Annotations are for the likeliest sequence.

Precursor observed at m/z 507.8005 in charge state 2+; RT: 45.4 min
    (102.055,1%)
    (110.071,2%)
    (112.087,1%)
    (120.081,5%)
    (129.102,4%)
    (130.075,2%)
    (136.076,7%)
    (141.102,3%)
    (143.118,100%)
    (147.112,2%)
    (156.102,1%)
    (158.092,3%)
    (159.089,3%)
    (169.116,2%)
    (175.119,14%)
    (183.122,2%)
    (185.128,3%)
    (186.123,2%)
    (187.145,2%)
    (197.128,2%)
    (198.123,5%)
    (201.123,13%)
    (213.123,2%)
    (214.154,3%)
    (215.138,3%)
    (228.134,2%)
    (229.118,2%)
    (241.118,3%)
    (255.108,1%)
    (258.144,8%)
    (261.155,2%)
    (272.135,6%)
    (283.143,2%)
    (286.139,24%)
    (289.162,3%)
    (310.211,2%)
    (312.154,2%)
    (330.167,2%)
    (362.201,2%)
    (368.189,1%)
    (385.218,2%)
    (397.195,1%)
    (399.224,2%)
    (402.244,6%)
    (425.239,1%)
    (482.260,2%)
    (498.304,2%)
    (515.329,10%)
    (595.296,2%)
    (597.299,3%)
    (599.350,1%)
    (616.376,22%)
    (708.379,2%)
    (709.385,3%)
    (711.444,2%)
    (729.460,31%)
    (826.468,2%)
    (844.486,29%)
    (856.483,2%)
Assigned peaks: 175.12 -> y1+ +R | 289.16 -> y2+ +N | 402.24 -> y3+ +L | 515.33 -> y4+ +L | 616.38 -> y5+ +T | 729.46 -> y6+ +L | 844.49 -> y7+ +D | 286.14 -> b2+ +[+57.0215]-ID | 399.22 -> b3+ +L | 158.09 -> y1-NH3+ | 272.14 -> y2-NH3+ | 385.22 -> y3-NH3+ | 498.30 -> y4-NH3+ | 599.35 -> y5-NH3+ | 711.44 -> y6-H2O+ | 826.47 -> y7-H2O+ | 482.26 -> b4-H2O+ | 143.12 -> a1+ | 258.14 -> a2+ | 187.15 -> int LT-CO | 197.13 -> int LT-H2O | 201.12 -> int DL-CO | 215.14 -> int LT | 228.13 -> int LN | 229.12 -> int DL | 312.15 -> int DLT-H2O | 330.17 -> int DLT | 112.09 -> imm R-NH3
Ranked matches:
1. [+57.0215]-IDLTLLNR: 0.85
Modified residues: carbamidomethylation on the N-terminus
Theoretical neutral mass: 1013.5869 Da
Bond coverage: 7 of 7
Species: Homo sapiens

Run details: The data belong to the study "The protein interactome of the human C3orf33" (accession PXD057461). The analysed material came from Homo sapiens. Conditions of this sample: strain: U2OS; material: cells; genotype: stable expression of 3xFlag-tagged C3orf33; treatment: anti-Flag affinity purification; medium: DMEM high glucose with 10% FBS; extract: anti-Flag bead eluate (3xFlag peptide competition). The enzyme used for digestion was trypsin. Data acquired on Q Exactive.